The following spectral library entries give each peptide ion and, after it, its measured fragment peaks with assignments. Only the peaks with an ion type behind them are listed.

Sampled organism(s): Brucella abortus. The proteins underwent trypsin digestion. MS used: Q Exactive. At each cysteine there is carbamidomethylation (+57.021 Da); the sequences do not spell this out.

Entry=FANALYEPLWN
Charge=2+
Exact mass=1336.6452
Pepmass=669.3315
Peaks
mz=120.081, i=0.22, assignment=F immonium
mz=133.061, i=0.28, assignment=y1
mz=136.076, i=0.24, assignment=Y immonium
mz=159.092, i=1.00, assignment=W immonium
mz=183.150, i=0.47, assignment=int PL-CO
mz=211.144, i=0.57, assignment=int PL
mz=293.113, i=0.05, assignment=int YE
mz=299.173, i=0.08, assignment=int NAL
mz=302.114, i=0.60, assignment=y2-NH3
mz=319.140, i=0.34, assignment=y2
mz=333.155, i=0.07, assignment=b3
mz=376.200, i=0.05, assignment=a4
mz=404.194, i=0.20, assignment=b4
mz=500.252, i=0.07, assignment=b5-NH3
mz=517.277, i=0.06, assignment=b5
mz=529.277, i=0.23, assignment=y4
mz=663.320, i=0.06, assignment=b6-NH3
Confidence in the match: 0.99

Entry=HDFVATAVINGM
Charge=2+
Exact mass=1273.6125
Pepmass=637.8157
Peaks
mz=120.082, i=0.20, assignment=F immonium
mz=150.059, i=0.13, assignment=y1
mz=172.072, i=0.20, assignment=int NG
mz=207.080, i=0.22, assignment=y2
mz=228.135, i=0.17, assignment=int IN
mz=253.094, i=0.26, assignment=b2
mz=285.156, i=0.07, assignment=int ING
mz=303.112, i=0.20, assignment=y3-H2O
mz=304.097, i=0.17, assignment=y3-NH3
mz=321.125, i=0.14, assignment=y3
mz=327.157, i=0.12, assignment=b6-H2O²⁺
mz=336.162, i=0.04, assignment=b6²⁺
mz=362.674, i=0.32, assignment=b7-H2O²⁺
mz=371.681, i=0.04, assignment=b7²⁺
mz=382.152, i=0.14, assignment=b3-H2O
mz=400.163, i=0.19, assignment=b3
mz=417.183, i=0.17, assignment=y4-NH3
mz=421.211, i=0.04, assignment=b8²⁺
mz=471.236, i=0.10, assignment=a4
mz=499.233, i=0.26, assignment=b4
mz=542.273, i=0.06, assignment=a5
mz=570.270, i=0.28, assignment=b5
mz=587.286, i=0.07, assignment=y6-NH3
mz=653.304, i=0.36, assignment=b6-H2O
mz=671.315, i=0.23, assignment=b6
mz=714.355, i=0.06, assignment=a7
mz=724.343, i=0.43, assignment=b7-H2O
mz=742.362, i=1.00, assignment=b7
mz=813.428, i=0.16, assignment=a8
mz=823.415, i=0.17, assignment=b8-H2O
mz=841.422, i=0.86, assignment=b8
mz=936.505, i=0.04, assignment=b9-H2O
mz=954.508, i=0.15, assignment=b9
Confidence in the match: 0.99